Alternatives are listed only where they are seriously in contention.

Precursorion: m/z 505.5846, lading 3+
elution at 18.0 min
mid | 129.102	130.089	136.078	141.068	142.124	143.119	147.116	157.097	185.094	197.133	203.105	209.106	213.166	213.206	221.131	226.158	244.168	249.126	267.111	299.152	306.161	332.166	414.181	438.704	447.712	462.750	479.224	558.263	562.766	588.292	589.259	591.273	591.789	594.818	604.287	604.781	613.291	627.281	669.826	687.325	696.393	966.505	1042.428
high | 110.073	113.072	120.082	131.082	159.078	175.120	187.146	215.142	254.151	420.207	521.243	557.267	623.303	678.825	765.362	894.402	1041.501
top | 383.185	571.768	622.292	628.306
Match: GTITTFEHAHNMR
Estimated confidence: 99%
Mods: none | Molecular formula: C64H99N21O20S | Share of listed intensity explained: 76% | Backbone bonds with an ion: 11 of 12 | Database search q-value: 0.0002 | Protein match: Elongation factor 2 (EEF2, P13639)
Fragment assignments:
* 175.120 = y1
* 306.161 = y2
* 420.207 = y3
* 557.267 = y4
* 628.306 = y5
* 765.362 = y6
* 383.185 = y6++
* 894.402 = y7
* 447.712 = y7++
* 521.243 = y8++
* 571.768 = y9++
* 622.292 = y10++
* 678.825 = y11++
* 159.078 = b2
* 438.704 = y7-H2O++
* 562.766 = y9-H2O++
* 613.291 = y10-H2O++
* 669.826 = y11-H2O++
* 141.068 = b2-H2O
* 254.151 = b3-H2O
* 131.082 = a2
* 244.168 = a3
* 185.094 = int(TT-H2O)
* 187.146 = int(TI-CO)
* 203.105 = int(TT)
* 209.106 = int(HA)
* 215.142 = int(TI)
* 221.131 = int(TF-CO)
* 249.126 = int(TF)
* 267.111 = int(EH)
* 414.181 = int(FEH)
* 110.073 = H immonium
* 120.082 = F immonium

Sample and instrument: The origin of the sample is Homo sapiens. Urea lysis, FASP trypsin digestion; nanoLC (EASY nLC 1200, 30 cm C18, 150 min gradient) on Q Exactive HF-X, data-dependent acquisition, HCD top 60. The sample: strain: HK-2; material: cells; treatment: sodium oxalate. Proteins were cut into peptides with trypsin. The peptide ions were fragmented by HCD.